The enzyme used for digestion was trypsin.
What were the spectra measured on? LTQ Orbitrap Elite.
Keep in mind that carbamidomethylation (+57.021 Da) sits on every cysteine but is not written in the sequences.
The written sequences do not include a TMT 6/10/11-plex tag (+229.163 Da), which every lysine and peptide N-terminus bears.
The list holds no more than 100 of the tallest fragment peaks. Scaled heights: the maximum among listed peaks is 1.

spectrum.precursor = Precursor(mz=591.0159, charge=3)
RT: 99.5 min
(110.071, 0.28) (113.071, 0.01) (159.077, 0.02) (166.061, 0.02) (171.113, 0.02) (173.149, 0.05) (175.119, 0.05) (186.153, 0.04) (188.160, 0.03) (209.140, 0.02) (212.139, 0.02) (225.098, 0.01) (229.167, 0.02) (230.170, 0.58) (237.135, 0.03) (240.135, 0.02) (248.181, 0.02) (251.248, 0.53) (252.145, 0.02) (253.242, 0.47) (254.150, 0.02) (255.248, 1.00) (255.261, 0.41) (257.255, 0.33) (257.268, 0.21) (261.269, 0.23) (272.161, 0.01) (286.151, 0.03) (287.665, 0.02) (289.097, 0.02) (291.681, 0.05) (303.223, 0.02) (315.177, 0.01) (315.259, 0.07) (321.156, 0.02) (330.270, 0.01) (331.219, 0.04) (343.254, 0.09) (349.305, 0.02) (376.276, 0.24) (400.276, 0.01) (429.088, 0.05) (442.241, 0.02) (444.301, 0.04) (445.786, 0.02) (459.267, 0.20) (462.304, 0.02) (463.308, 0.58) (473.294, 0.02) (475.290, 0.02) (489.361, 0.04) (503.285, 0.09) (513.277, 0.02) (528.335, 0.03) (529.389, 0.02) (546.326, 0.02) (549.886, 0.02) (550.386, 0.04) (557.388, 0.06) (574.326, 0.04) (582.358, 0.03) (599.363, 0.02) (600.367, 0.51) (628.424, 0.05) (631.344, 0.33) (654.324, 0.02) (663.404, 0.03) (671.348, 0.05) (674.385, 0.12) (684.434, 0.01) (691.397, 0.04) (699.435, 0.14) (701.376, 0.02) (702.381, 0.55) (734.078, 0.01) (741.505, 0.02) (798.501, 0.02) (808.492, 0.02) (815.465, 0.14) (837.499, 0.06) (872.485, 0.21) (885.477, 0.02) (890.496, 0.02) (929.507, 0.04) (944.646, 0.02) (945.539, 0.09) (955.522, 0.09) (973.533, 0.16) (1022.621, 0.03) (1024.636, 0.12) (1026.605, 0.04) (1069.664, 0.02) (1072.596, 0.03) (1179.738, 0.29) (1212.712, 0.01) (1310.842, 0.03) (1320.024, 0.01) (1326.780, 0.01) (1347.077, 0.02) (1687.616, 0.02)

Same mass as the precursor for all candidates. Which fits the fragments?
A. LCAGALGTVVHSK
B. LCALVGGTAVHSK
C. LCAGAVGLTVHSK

Candidate A, LCAGALGTVVHSK. Matched b and y ions per candidate: 16 for A, 9 for B and 12 for C.

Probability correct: 0.99
Fragment matches: imm(H) = 110.071, tag ion = 230.170, internal LGT-H2O = 254.150, internal LGT = 272.161, internal CAG = 289.097, y3-H2O^2 = 291.681, a1 = 315.259, b1 = 343.254, y1 = 376.276, y2 = 463.308, a2 = 475.290, b2 = 503.285, a3 = 546.326, b3 = 574.326, y3-H2O = 582.358, y10^2 = 599.363, y3 = 600.367, b4 = 631.344, a5 = 674.385, y4 = 699.435, b5 = 702.381, y5 = 798.501, b6 = 815.465, b7 = 872.485, a8 = 945.539, b8-H2O = 955.522, b8 = 973.533, y8 = 1069.664, b9 = 1072.596